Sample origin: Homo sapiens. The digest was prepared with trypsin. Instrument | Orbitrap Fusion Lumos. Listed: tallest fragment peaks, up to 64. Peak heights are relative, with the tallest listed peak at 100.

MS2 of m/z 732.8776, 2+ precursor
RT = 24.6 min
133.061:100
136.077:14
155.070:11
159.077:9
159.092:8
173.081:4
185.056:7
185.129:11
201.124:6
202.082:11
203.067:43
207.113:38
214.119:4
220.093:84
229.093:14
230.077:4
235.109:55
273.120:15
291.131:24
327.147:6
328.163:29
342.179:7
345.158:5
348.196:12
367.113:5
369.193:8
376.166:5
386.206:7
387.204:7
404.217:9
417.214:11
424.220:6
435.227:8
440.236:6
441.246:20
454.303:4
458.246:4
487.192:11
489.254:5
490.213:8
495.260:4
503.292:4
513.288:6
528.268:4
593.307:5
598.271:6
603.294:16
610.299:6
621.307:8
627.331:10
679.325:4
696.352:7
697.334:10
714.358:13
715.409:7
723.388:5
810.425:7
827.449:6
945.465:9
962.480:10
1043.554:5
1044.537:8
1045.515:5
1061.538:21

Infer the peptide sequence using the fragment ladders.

The precursor has m/z 732.8776 and charge 2+, which gives a neutral mass of 1463.741 Da.

y ladder from the C-terminus, baseline water + proton = 19.018:
y1 133.061: +114.043 = N
y2 220.093: +87.032 = S
y3 291.131: +71.038 = A
y4 404.217: +113.086 = L/I
y5 503.292: +99.075 = V
From the last y ion to the whole peptide (MH+): 961.46 = an unassigned stretch

The b series is read from the N-terminus and starts from a proton (1.007):
b2 235.109: +234.102 = a gap that could be A + Y, or F + S, or H + P
b3 348.196: +113.087 = L/I
b4 435.227: +87.031 = S
b5 621.307: +186.080 = W
b 962.480: +341.173 = an unassigned stretch
b 1061.538: +99.058 = V

That gives [gap 234.102]LSW[gap 341.173]VLASN; these steps do not settle the rest. Any L could be I.

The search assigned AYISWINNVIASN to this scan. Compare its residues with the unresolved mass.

- AY: calculated 234.100, observed 234.102
- INN: calculated 341.170, observed 341.173
Total: 1463.741 Da calculated, 1463.741 Da from the precursor.

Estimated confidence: near certain, 99%
Labelled peaks: 133.061 is y1; 220.093 is y2; 291.131 is y3; 404.217 is y4; 503.292 is y5; 235.109 is b2; 348.196 is b3; 435.227 is b4; 621.307 is b5; 962.480 is b8; 1061.538 is b9; 202.082 is y2-18; 203.067 is y2-17; 273.120 is y3-18; 386.206 is y4-18; 714.358 is y7-17; 417.214 is b4-18; 603.294 is b5-18; 945.465 is b8-17; 1043.554 is b9-18; 1044.537 is b9-17; 207.113 is a2; 159.077 is int(AS); 185.129 is int(IA); 201.124 is int(IS); 214.119 is int(NV); 229.093 is int(NN); 328.163 is int(NNV); 342.179 is int(INN); 369.193 is int(ISW-18); 387.204 is int(ISW); 441.246 is int(INNV); 136.077 is imm(Y); 159.092 is imm(W)